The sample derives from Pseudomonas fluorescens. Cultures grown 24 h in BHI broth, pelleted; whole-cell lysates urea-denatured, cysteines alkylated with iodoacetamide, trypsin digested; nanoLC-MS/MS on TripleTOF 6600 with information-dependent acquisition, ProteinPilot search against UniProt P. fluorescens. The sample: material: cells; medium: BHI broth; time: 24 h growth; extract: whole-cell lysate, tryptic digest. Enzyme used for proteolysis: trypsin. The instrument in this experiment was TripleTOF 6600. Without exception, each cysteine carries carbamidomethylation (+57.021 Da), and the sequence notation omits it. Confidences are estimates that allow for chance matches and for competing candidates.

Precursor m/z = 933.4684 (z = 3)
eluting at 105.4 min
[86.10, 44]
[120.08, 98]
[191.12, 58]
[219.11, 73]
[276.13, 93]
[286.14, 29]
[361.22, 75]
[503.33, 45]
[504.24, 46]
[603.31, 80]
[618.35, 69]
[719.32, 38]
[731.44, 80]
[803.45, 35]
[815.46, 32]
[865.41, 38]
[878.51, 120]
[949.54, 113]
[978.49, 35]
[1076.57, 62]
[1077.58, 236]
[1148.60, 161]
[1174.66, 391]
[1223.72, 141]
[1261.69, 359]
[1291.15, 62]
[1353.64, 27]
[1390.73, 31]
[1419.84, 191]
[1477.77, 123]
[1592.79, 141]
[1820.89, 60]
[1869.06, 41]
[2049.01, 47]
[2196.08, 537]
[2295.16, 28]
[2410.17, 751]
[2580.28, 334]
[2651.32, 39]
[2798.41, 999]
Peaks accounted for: y4 at 503.33, y5 +D at 618.35, y6 +I at 731.44, y7 +F at 878.51, y8 +A at 949.54, y10 +PQ at 1174.66, y11 +S at 1261.69, y12 +E at 1390.73, y13 +S at 1477.77, y14 +D at 1592.79, y16 +EV at 1820.89, y18 +DI at 2049.01, y19 +F at 2196.08, y20 +V at 2295.16, y21 +D at 2410.17, y23 +GI at 2580.28, y24 +A at 2651.32, b2 +FA at 219.11, b3 +G at 276.13, b5 +ID at 504.24, b6 +V at 603.31, b8 +FD at 865.41, b9 +I at 978.49, a2 at 191.12, GID internal at 286.14, imm(L/I) at 86.10, imm(F) at 120.08
Possible sequences:
* FAGIDVFDIEVDSESPQAFIDTVKR: 0.99
Molecular formula: C126H192N30O42 | Mass error: +0.8 ppm | Explained intensity: 65% | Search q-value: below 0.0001